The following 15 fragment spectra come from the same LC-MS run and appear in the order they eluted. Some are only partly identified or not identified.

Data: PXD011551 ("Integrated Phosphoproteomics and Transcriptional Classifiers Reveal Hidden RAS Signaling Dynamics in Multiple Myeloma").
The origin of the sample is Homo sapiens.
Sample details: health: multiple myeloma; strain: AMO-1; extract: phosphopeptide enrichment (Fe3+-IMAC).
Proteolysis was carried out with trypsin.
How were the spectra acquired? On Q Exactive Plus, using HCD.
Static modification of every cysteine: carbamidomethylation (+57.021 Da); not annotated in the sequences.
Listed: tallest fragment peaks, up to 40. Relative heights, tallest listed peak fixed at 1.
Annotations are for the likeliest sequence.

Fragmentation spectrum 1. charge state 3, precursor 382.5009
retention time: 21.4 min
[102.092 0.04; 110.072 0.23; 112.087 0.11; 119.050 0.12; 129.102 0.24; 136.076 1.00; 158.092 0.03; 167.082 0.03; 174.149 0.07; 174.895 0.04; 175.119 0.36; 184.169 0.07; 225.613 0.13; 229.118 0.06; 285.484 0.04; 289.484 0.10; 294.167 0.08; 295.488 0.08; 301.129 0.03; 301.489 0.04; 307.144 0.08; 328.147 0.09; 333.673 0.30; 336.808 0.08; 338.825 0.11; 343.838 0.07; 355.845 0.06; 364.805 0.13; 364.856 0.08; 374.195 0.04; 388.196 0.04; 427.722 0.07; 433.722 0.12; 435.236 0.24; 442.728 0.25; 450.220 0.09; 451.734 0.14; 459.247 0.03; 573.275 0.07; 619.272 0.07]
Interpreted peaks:
  175.119 y1
  435.236 y3
  328.147 y7^3+
  301.129 b2
  229.118 b3^2+
  158.092 y1-NH3
  374.195 y6-H3PO4^2+
  442.728 y7-H3PO4^2+
  307.144 b5-H3PO4^2+
  294.167 int HR
  110.072 imm. H
  112.087 imm. R-NH3
  136.076 imm. Y
Call: YHRSS(+79.97)PYR
Certainty: likely, 80%
Close rivals: YHRS(+79.97)SPYR (unlikely, 15%)
The fragments leave the site open.
Species: Homo sapiens

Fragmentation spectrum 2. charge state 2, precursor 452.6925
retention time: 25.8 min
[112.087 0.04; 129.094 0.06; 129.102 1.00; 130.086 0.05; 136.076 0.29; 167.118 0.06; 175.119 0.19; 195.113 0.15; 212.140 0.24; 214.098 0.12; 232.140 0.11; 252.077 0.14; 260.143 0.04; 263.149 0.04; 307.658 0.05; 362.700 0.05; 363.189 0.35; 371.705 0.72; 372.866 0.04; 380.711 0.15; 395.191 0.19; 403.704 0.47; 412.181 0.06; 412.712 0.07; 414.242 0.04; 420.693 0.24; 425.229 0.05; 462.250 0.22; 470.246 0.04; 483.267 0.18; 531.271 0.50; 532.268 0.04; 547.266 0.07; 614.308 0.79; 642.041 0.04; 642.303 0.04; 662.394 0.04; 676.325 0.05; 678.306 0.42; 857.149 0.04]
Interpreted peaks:
  175.119 y1
  232.140 y2
  462.250 y4
  531.271 y5-H3PO4
  678.306 y6-H3PO4
  212.140 b2-CH4SO
  403.704 precursor-H3PO4^2+
  420.693 precursor-CH4SO^2+
  112.087 imm. R-NH3
Call: KM(+15.99)S(+79.97)VMGR
Certainty: probable, 90%
Close rivals: KMS(+79.97)VM(+15.99)GR (unlikely, 10%)
The fragments leave the site open.
Mass error: -0.3 ppm
Share of listed intensity explained: 32%
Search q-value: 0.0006
Species: Homo sapiens

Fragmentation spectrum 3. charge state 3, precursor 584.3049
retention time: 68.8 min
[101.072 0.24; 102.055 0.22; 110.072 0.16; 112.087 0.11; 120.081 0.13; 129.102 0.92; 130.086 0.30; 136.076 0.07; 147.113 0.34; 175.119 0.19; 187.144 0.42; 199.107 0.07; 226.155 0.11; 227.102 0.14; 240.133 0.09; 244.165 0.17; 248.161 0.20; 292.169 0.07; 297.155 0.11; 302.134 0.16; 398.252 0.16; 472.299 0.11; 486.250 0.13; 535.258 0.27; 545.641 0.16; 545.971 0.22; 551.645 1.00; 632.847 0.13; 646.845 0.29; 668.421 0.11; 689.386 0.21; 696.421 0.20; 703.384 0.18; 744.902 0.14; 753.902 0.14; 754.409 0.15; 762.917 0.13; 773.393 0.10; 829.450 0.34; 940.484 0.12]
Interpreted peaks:
  147.113 y1
  248.161 y2
  398.252 b3
  292.169 b5^2+
  696.421 b6
  129.102 y1-H2O
  130.086 y1-NH3
  829.450 y8-H3PO4
  646.845 b12-H3PO4^2+
  703.384 b13-H3PO4^2+
  668.421 a6
  551.645 precursor-H3PO4^3+
  101.072 imm. Q
  102.055 imm. E
  112.087 imm. R-NH3
Call: RLQGQLQGGS(+79.97)REITK
Certainty: confident, 99%
Mass error: +2.4 ppm
Share of listed intensity explained: 55%
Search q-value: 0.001
Species: Homo sapiens

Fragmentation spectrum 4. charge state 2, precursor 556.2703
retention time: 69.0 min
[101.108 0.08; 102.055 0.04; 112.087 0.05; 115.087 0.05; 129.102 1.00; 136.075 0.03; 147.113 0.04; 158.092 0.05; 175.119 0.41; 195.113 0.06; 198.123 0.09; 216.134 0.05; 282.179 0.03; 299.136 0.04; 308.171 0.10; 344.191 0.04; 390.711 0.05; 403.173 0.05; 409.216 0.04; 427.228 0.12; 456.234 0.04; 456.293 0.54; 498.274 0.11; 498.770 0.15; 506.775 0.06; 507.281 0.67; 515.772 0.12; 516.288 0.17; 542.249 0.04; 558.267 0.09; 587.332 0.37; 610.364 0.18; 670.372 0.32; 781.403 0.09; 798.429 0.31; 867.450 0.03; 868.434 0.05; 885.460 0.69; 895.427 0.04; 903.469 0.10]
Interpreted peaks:
  175.119 y1
  456.293 y4
  587.332 y5
  216.134 b2
  344.191 b3
  158.092 y1-NH3
  670.372 y6-H3PO4
  798.429 y7-H3PO4
  885.460 y8-H3PO4
  198.123 b2-H2O
  427.228 b4-H3PO4
  558.267 b5-H3PO4
  101.108 a1
  507.281 precursor-H3PO4^2+
  282.179 int PAL
  112.087 imm. R-NH3
Call: KSQT(+79.97)MPALR
Certainty: confident, 99%
Mass error: +0.3 ppm
Share of listed intensity explained: 59%
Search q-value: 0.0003
Species: Homo sapiens

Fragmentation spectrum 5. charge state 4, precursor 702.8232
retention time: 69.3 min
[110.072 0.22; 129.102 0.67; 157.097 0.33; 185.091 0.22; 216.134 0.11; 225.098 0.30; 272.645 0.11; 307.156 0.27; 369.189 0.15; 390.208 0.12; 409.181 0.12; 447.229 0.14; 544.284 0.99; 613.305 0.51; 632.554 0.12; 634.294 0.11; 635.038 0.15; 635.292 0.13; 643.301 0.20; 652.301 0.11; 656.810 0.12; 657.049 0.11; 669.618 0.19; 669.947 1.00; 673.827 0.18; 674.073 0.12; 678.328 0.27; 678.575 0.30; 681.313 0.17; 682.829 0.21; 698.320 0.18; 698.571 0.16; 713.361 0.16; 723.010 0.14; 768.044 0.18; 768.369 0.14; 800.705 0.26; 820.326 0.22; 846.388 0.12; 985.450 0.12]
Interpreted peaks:
  390.208 y4
  447.229 y5
  544.284 y6
  272.645 y6^2+
  800.705 y24^3+
  846.388 y25^3+
  635.038 y25^4+
  185.091 b2
  409.181 b4
  643.301 b12^2+
  985.450 b20^2+
  613.305 y7-H3PO4
  307.156 y7-H3PO4^2+
  713.361 y16-H3PO4^2+
  634.294 b12-H2O^2+
  157.097 a2
  678.328 precursor-H3PO4^4+
  698.320 precursor-H2O^4+
  698.571 precursor-NH3^4+
  216.134 int SK
  225.098 int SH
  110.072 imm. H
  635.292 y25^4+ isotope
  678.575 precursor-H3PO4^4+ isotope
Call: SPSHSSSNRPFTPPTSTGGSKS(+79.97)PGSAGR
Certainty: probable, 90%
Mass error: +0.5 ppm
Share of listed intensity explained: 59%
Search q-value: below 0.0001
Species: Homo sapiens

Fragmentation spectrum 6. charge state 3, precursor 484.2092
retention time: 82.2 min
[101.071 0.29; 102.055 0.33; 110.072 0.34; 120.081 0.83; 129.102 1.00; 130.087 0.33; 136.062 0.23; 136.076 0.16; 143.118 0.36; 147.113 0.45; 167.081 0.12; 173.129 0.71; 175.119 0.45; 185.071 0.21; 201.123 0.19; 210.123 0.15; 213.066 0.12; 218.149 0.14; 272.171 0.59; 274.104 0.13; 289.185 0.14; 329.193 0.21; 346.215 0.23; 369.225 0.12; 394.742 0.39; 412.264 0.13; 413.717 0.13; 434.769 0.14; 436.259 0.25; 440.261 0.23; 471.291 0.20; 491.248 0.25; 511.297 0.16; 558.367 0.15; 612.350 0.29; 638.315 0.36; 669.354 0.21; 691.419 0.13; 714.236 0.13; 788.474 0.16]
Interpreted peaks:
  147.113 y1
  218.149 y2
  289.185 y3
  491.248 y5
  638.315 y6
  714.236 b6
  129.102 y1-H2O
  130.087 y1-NH3
  201.123 y2-NH3
  274.104 int SDA
  102.055 imm. E
  120.081 imm. F
Call: KDSS(+79.97)SEVFSDAAK
Certainty: unlikely, 35%
Close rivals: KDS(+79.97)SSEVFSDAAK (unlikely, 30%); KDSSS(+79.97)EVFSDAAK (unlikely, 30%)
The fragments leave the site open.
Species: Homo sapiens

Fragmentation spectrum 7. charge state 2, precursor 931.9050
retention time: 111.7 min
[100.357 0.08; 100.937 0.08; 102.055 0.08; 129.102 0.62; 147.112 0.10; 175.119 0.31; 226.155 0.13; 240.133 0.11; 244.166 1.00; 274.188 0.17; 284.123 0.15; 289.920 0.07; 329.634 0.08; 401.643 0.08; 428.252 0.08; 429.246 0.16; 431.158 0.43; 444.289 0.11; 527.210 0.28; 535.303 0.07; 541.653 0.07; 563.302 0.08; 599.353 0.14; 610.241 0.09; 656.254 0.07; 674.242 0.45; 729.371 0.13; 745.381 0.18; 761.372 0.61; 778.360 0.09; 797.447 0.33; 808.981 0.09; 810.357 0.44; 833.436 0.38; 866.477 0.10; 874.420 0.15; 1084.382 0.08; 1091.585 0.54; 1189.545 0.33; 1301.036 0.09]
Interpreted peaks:
  147.112 y1
  244.166 y2
  429.246 y4
  599.353 y6
  797.447 y8
  1189.545 y11
  810.357 y15^2+
  527.210 b6
  674.242 b7
  129.102 y1-H2O
  226.155 y2-H2O
  866.477 y9-H3PO4
  1091.585 y11-H3PO4
  761.372 y15-H3PO4^2+
  778.360 y15-CH4SO^2+
  610.241 b7-CH4SO
  284.123 int PGE
  431.158 int PGEM(+15.99)
  102.055 imm. E
Call: AGDPGEM(+15.99)PQS(+79.97)PTGLGQPK
Certainty: confident, 99%
Mass error: +2.0 ppm
Share of listed intensity explained: 70%
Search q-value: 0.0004
Species: Homo sapiens

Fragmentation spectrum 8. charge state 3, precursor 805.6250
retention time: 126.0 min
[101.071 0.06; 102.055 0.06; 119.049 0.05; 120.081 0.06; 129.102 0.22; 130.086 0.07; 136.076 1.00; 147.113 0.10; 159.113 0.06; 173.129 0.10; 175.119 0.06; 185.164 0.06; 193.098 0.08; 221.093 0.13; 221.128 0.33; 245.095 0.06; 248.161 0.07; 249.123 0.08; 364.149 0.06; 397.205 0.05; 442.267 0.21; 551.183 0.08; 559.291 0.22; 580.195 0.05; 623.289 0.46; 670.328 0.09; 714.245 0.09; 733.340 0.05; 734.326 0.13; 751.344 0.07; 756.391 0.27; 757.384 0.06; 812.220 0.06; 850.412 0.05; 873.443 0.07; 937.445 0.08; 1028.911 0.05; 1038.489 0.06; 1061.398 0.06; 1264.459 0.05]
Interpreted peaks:
  147.113 y1
  248.161 y2
  623.289 y5
  751.344 y6
  850.412 y7
  937.445 y8
  1038.489 y9
  221.093 b2
  812.220 b7
  129.102 y1-H2O
  130.086 y1-NH3
  559.291 y5-CH4SO
  733.340 y6-H2O
  734.326 y6-NH3
  873.443 y8-CH4SO
  714.245 b7-H3PO4
  193.098 a2
  245.095 int PM(+15.99)
  101.071 imm. Q
  102.055 imm. E
  136.076 imm. Y
Call: YGGDS(+79.97)DHPS(+79.97)DGETSVQPM(+15.99)MTK
Certainty: possible, 55%
Close rivals: YGGDS(+79.97)DHPS(+79.97)DGETSVQPMM(+15.99)TK (unlikely, 35%)
The fragments leave the site open.
Species: Homo sapiens

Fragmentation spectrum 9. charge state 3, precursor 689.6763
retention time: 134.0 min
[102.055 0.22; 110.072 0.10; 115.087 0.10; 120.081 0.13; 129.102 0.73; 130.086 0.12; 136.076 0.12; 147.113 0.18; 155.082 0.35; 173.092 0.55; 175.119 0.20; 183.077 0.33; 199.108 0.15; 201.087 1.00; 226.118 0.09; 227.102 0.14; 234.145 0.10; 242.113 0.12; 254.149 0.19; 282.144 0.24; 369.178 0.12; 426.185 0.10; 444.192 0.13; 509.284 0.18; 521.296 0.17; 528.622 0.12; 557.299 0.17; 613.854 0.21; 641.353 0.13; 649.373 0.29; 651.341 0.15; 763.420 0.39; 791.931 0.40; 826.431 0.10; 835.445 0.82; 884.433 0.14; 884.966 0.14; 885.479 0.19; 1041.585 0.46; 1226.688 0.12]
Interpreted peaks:
  147.113 y1
  234.145 y2
  884.433 y16^2+
  201.087 b2
  129.102 y1-H2O
  130.086 y1-NH3
  641.353 y6-H3PO4
  1041.585 y9-H3PO4
  521.296 y9-H3PO4^2+
  1226.688 y11-H3PO4
  613.854 y11-H3PO4^2+
  649.373 y12-H3PO4^2+
  763.420 y14-H3PO4^2+
  791.931 y15-H3PO4^2+
  835.445 y16-H3PO4^2+
  884.966 y17-H3PO4^2+
  183.077 b2-H2O
  282.144 b3-H2O
  369.178 b4-H2O
  102.055 a1
  173.092 a2
  155.082 int GP
  226.118 int PQ
  242.113 int SGP
  120.081 imm. F
Call: EAVSGPMAGKPFRPQS(+79.97)LSK
Certainty: confident, 98%
Mass error: +2.4 ppm
Share of listed intensity explained: 78%
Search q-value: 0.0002
Species: Homo sapiens

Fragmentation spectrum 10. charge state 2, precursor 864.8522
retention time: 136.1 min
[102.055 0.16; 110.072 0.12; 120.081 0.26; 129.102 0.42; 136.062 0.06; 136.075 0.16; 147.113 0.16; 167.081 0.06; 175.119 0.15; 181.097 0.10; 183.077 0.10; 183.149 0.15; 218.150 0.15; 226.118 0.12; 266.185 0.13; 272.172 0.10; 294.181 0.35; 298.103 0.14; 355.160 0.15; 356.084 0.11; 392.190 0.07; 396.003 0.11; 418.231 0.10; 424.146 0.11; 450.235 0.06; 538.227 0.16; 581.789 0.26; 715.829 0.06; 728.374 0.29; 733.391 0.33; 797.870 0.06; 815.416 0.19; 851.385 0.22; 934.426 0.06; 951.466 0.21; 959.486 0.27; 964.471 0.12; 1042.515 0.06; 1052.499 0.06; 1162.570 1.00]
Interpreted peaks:
  147.113 y1
  218.150 y2
  418.231 y4
  733.391 y7
  959.486 y9
  129.102 y1-H2O
  1042.515 y10-H3PO4
  715.829 y14-H3PO4^2+
  183.077 b2-H2O
  298.103 b3-H2O
  102.055 a1
  120.081 imm. F
Call: EADGSET(+79.97)PEPFAAEAK
Certainty: probable, 85%
Close rivals: EADGS(+79.97)ETPEPFAAEAK (unlikely, 5%)
The fragments leave the site open.
Mass error: -1.7 ppm
Share of listed intensity explained: 32%
Species: Homo sapiens

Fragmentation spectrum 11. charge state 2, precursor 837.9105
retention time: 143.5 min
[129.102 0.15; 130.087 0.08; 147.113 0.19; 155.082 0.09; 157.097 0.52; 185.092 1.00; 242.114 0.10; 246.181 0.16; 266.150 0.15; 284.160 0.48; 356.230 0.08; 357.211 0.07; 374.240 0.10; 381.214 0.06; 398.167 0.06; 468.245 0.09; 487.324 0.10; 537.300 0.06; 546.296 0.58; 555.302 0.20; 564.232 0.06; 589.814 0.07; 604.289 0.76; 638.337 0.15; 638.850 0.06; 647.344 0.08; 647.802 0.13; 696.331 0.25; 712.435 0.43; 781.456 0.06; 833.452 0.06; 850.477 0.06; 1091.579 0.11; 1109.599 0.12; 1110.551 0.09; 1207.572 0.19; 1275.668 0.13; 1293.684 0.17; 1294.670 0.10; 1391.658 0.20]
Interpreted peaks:
  147.113 y1
  246.181 y2
  374.240 y3
  487.324 y4
  712.435 y6
  1207.572 y11
  604.289 y11^2+
  647.802 y12^2+
  1391.658 y13
  696.331 y13^2+
  185.092 b2
  284.160 b3
  381.214 b4
  468.245 b5
  129.102 y1-H2O
  130.087 y1-NH3
  356.230 y3-H2O
  357.211 y3-NH3
  781.456 y7-H3PO4
  1109.599 y11-H3PO4
  555.302 y11-H3PO4^2+
  1293.684 y13-H3PO4
  647.344 y13-H3PO4^2+
  266.150 b3-H2O
  157.097 a2
  155.082 int PG
  242.114 int SPG
Call: SPVPSPGSSS(+79.97)PQLQVK
Certainty: probable, 85%
Close rivals: SPVPSPGS(+79.97)SSPQLQVK (unlikely, 5%); SPVPSPGSS(+79.97)SPQLQVK (unlikely, 5%)
The fragments leave the site open.
Mass error: +2.3 ppm
Share of listed intensity explained: 79%
Species: Homo sapiens

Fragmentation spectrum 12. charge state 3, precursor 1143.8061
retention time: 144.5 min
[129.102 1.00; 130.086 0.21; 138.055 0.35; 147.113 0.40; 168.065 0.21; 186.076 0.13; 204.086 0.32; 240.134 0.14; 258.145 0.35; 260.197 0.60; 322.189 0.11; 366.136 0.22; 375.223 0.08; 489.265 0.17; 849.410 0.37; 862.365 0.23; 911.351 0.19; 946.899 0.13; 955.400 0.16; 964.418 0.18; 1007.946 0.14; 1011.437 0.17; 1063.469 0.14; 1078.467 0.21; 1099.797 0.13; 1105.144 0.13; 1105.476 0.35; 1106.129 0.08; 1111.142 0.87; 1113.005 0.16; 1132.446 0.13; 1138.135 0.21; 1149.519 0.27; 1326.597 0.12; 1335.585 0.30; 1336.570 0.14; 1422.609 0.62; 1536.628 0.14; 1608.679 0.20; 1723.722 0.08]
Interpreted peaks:
  147.113 y1
  260.197 y2
  375.223 y3
  489.265 y4
  849.410 y7
  964.418 y8
  1078.467 y9
  1149.519 y10
  1335.585 y12
  1422.609 y13
  1723.722 y16
  862.365 y16^2+
  1007.946 y18^2+
  258.145 b2
  911.351 b14^2+
  129.102 y1-H2O
  130.086 y1-NH3
  240.134 b2-H2O
  1608.679 b13-H3PO4
  955.400 b16-H3PO4^2+
  1132.446 b19-NH3^2+
  1536.628 b27-H3PO4^2+
  1111.142 precursor-H3PO4^3+
  1138.135 precursor-NH3^3+
Call: KES(+79.97)ETQCQTENKYDSVSGEANDSSWNDIK
Certainty: possible, 50%
Close rivals: KESET(+79.97)QCQTENKYDSVSGEANDSSWNDIK (unlikely, 30%); KESETQCQT(+79.97)ENKYDSVSGEANDSSWNDIK (unlikely, 20%)
The fragments leave the site open.
Species: Homo sapiens

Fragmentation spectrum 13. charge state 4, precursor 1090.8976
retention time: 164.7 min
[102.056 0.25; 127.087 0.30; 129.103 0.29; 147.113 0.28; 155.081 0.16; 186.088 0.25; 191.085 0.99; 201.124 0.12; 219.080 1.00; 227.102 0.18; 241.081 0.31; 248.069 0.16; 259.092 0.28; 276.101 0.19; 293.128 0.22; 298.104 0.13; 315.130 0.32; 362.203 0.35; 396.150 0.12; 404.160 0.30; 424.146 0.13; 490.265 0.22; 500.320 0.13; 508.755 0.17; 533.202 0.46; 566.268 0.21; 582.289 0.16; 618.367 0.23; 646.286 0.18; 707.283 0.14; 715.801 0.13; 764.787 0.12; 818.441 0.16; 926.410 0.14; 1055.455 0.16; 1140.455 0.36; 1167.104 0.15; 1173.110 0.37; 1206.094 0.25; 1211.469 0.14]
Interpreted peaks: no assignments
Call: unassigned

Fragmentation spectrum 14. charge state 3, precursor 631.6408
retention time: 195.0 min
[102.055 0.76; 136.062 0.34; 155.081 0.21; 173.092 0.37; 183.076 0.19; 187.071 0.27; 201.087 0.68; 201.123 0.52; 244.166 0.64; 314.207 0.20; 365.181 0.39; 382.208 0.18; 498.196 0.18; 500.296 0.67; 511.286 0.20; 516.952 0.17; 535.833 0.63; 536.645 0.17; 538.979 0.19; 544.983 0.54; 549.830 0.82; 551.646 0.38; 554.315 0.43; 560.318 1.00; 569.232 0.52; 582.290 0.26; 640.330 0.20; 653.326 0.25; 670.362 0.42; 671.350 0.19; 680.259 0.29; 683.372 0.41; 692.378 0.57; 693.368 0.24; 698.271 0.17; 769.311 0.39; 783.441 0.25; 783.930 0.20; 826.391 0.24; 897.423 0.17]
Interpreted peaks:
  500.296 b9^2+
  549.830 b10^2+
  201.123 y2-H3PO4
  314.207 y3-H3PO4
  692.378 b13-H3PO4^2+
Call: RRPPGPPLQVTS(+79.97)DLS(+79.97)L
Certainty: possible, 50%
Close rivals: RRPPGPPLQVT(+79.97)SDLS(+79.97)L (possible, 40%)
The fragments leave the site open.
Species: Homo sapiens

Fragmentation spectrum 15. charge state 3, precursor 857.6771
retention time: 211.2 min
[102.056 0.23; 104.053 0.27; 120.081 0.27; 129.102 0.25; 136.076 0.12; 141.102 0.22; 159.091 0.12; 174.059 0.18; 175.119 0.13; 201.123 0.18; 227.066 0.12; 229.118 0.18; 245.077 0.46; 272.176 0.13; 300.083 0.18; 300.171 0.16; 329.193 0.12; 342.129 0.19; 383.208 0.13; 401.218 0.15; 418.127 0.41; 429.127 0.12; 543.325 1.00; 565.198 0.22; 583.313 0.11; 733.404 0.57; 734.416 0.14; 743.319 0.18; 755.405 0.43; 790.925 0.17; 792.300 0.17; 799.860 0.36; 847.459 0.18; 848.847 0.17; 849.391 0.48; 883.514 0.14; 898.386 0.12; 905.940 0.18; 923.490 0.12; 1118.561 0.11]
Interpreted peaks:
  175.119 y1
  329.193 y3
  174.059 b1
  418.127 b3
  565.198 b4
  792.300 y16-H3PO4^2+
  848.847 y17-H3PO4^2+
  898.386 y18-H3PO4^2+
  102.056 imm. E
  104.053 imm. M
  120.081 imm. F
Call: (+42.01)-MEDFIVIS(+79.97)DDSGSES(+79.97)SGGARPGR
Certainty: unlikely, 10%
Close rivals: (+42.01)-MEDFIVIS(+79.97)DDSGS(+79.97)ESSGGARPGR (unlikely, 10%); (+42.01)-MEDFIVIS(+79.97)DDSGSESS(+79.97)GGARPGR (unlikely, 10%); (+42.01)-MEDFIVISDDSGSES(+79.97)S(+79.97)GGARPGR (unlikely, 10%)
The fragments leave the site open.